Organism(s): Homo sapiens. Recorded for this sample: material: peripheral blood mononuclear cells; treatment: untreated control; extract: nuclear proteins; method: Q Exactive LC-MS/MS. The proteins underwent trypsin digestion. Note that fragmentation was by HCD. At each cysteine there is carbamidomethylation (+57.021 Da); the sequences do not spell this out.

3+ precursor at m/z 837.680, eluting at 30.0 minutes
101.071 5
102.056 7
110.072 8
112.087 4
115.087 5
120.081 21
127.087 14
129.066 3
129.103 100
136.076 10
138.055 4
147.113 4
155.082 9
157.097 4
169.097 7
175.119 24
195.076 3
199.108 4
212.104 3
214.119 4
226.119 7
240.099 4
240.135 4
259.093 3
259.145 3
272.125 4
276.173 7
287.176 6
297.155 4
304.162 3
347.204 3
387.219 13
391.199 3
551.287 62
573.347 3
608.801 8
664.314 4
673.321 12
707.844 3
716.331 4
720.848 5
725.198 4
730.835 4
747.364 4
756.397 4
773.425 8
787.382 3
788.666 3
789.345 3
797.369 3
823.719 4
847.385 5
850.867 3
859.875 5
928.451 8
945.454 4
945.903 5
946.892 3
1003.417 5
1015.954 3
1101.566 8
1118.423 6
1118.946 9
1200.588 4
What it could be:
- FKDDDGDEEDEN(+0.98)GVGDAELRER: very likely, 90%
PTMs: deamidation on N12; Chemical formula: C100H151N29O47; Explained intensity: 67%; Cleavages seen: 14 of 21; Protein match: Zinc finger CCHC domain-containing protein 8 (ZCCHC8, Q6NZY4); Residues: 31-52; Taxon: Homo sapiens; Neutral mass: 2510.018 Da; Order taken from the database: G6-D7, G13-D16, A17-E18, L19-R20
Peak identities: 129.103 GV-CO internal | 551.287 y10^2 | 175.119 y1 | 120.081 immonium F | 387.219 y6^2 | 673.321 y12^2 | 608.801 y11^2 | 773.425 y6 | 1101.566 y10 | 928.451 y8-NH3 | 102.056 immonium E | 276.173 b2 | 287.176 y4^2 | 945.903 y17^2 | 1003.417 y18^2 | 859.875 y15^2 | 112.087 immonium R-NH3 | 756.397 y6-NH3 | 664.314 y12-H2O^2 | 272.125 N(+0.98)GV internal | 214.119 GVG internal | 730.835 y13^2 | 157.097 GV internal | 573.347 y4 | 391.199 b3 | 259.145 b2-NH3 | 304.162 y2 | 788.666 y21^3 | 259.093 EE internal | 850.867 y15-H2O^2